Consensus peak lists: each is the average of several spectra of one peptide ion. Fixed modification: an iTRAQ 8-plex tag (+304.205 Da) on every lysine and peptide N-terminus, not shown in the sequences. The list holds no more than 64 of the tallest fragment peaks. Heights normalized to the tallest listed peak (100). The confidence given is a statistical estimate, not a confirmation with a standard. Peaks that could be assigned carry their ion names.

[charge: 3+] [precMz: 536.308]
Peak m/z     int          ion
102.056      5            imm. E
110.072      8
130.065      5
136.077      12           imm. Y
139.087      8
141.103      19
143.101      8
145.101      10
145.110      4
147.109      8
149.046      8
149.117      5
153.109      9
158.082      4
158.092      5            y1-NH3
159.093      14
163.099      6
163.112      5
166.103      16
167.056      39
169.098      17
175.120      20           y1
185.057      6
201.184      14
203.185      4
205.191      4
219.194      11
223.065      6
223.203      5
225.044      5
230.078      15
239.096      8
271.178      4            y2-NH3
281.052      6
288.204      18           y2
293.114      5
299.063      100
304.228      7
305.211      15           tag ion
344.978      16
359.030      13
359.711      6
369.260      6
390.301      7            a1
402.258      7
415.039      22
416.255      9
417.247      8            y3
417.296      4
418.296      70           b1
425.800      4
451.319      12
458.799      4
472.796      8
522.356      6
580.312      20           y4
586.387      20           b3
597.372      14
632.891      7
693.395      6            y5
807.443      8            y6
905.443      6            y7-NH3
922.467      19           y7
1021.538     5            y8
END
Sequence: LPAVN[Deamidated]NIYELR
How sure: 0.85
Other contenders: LPAVNN[Deamidated]IYELR (prob. 0.10)
The site of the modification is ambiguous.
Mods: deamidation on N5
Formula: C66[13C]7H119N18[15N]O21
Cleavages seen: 9 of 10
Source protein: Elongation factor 4 (lepA, P60785)
Residues whose order the peaks leave open: P2-A3

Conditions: Sample source (organism): Escherichia coli. Fragmentation: HCD.